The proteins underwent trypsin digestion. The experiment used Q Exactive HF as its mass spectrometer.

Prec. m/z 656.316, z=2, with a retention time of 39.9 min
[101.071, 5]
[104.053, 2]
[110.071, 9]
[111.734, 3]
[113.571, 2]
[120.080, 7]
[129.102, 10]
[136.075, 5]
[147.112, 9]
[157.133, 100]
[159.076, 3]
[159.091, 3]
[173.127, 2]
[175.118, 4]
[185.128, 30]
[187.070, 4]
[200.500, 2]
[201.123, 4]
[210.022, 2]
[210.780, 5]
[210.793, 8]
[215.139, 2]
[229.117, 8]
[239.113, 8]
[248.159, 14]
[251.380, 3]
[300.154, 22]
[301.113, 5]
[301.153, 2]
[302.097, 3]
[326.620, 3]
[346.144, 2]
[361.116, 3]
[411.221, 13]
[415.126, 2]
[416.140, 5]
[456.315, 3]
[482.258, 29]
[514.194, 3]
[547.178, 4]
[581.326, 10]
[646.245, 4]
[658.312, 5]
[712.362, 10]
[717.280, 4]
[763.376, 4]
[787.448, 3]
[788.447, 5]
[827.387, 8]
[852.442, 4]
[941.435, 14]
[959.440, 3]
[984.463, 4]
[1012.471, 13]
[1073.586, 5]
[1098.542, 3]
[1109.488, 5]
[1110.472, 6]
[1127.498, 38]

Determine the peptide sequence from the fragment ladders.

For the precursor at m/z 656.316 in charge state 2+, the neutral mass is 1310.617 Da.

In the y series, reading runs from the C-terminus and begins at water plus a proton (19.018):
y1 147.112: +128.094 = K
y2 248.159: +101.047 = T
y3 411.221: +163.062 = Y
y4 482.258: +71.037 = A
y5 581.326: +99.068 = V
y6 712.362: +131.036 = M
y7 827.387: +115.025 = D
y8 941.435: +114.048 = N
y9 1012.471: +71.036 = A
y10 1127.498: +115.027 = D
Difference between MH+ and the last y ion: 184.13 = a gap (could be A + L/I, in either order)

The b ions, taken from the N-terminus, build up from a proton (1.007):
b2 185.128: +184.121 = a gap (could be A + L/I, in either order)
b3 300.154: +115.026 = D

That gives <gap 184.121>DANDMVAYTK; these steps do not settle the rest.

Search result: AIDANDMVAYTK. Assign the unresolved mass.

AI accounts for the 184.121 gap (calc. 184.121).
The whole peptide comes to 1310.618 Da, against 1310.617 measured.

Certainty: 0.99
Peak labels: 157.133 a2, 1127.498 y10, 185.128 b2, 482.258 y4, 300.154 b3, 941.435 y8, 248.159 y2, 1012.471 y9, 411.221 y3, 129.102 y1-H2O, 581.326 y5, 712.362 y6, 147.112 y1, 229.117 internal ID, 827.387 y7, 1110.472 y10-NH3, 301.113 internal DAN, 1109.488 y10-H2O, 416.140 internal DAND, 136.075 Imm-Y, 201.123 internal ID-CO, 187.070 internal DA, 361.116 internal NDM, 159.076 internal DA-CO, 104.053 Imm-M, 346.144 internal DMV